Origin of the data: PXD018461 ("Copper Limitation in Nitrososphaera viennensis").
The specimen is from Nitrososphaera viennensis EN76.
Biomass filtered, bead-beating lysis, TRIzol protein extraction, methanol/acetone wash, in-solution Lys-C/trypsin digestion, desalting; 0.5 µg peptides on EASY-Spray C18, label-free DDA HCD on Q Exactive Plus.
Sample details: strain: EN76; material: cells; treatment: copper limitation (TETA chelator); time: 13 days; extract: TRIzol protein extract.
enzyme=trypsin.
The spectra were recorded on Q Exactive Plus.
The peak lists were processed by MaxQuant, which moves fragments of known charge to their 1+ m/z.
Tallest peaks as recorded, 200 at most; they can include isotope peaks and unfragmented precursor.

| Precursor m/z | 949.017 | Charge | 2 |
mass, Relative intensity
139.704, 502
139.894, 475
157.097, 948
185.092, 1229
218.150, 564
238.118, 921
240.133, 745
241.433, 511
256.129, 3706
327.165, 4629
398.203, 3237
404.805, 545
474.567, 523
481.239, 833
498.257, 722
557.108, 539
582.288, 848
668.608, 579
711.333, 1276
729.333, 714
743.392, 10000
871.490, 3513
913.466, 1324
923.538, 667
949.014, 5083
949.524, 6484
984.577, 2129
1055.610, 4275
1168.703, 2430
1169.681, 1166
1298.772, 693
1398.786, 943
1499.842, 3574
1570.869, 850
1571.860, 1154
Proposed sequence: SPAAATTELAIKPAEDLAK
Match confidence: 99%
Theoretical neutral mass: 1896.0204 Da; Share of listed intensity explained: 90%; Protein: Poly(3-hydroxyalkanoate) polymerase subunit PhaC (phaC, A0A060HGM9); Location: 21-39; Neutral mass: 1896.019 Da; Residues whose order the peaks leave open: S1-P2, T7-E8, P13-L17, A18-K19
Peak assignments: 218.150 y2; 743.392 y7; 871.490 y8; 984.577 y9; 1055.610 y10; 1168.703 y11; 1398.786 y13; 1499.842 y14; 1570.869 y15; 185.092 b2; 256.129 b3; 327.165 b4; 398.203 b5; 729.333 b8; 913.466 b10; 238.118 b3-H2O; 481.239 b6-H2O; 582.288 b7-H2O; 711.333 b8-H2O; 157.097 a2; 949.014 parent++; 240.133 int PAA; 949.524 parent++ isotope; 1571.860 y15 isotope